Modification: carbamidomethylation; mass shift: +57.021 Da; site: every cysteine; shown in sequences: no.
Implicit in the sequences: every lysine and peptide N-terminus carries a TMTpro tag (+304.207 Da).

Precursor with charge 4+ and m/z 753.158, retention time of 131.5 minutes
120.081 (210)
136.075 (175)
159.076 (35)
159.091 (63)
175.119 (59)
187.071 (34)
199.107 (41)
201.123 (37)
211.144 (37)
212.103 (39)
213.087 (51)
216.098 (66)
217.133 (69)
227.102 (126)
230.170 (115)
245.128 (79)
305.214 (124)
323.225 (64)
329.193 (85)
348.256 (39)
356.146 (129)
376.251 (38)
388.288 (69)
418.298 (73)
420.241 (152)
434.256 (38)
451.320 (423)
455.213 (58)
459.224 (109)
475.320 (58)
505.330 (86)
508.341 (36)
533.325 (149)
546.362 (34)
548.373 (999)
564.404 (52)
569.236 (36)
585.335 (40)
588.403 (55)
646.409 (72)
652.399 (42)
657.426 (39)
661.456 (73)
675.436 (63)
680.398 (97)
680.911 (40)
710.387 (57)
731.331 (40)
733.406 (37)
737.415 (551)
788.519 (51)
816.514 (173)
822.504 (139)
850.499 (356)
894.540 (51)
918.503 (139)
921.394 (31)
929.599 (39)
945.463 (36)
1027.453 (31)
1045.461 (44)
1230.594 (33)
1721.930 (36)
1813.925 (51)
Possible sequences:
* DIFGIPFVDPDSWTPEEVIPK [0.90]
Mods: only the fixed ones
Formula: C130[13C]14H215N25[15N]4O40
Bond coverage: 8 of 20
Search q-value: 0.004
Protein's organism: Mus musculus
Precursor neutral mass: 3008.603 Da
Order not shown by the fragments: P6-V18
Peak annotations: Imm-F = 120.081; Imm-W = 159.091; int TP = 199.107; int IP = 211.144; int DP = 213.087; int PF-CO = 217.133; int PE = 227.102; int PF = 245.128; intact tag = 305.214; int PEE = 356.146; b1 = 420.241; y1 = 451.320; int PEEV = 455.213; int PFVD = 459.224; a2 = 505.330; b2 = 533.325; y2 = 548.373; a3 = 652.399; y3 = 661.456; b3 = 680.398; b4 = 737.415; a5 = 822.504; b5 = 850.499

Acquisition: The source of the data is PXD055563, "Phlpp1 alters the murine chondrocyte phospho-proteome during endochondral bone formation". Organism(s): Mus musculus. Experimental condition: material: chondrocytes; extract: total protein (unenriched); fraction: 08. Proteolysis was carried out with trypsin. Mass spectrometer used: Orbitrap Fusion Lumos.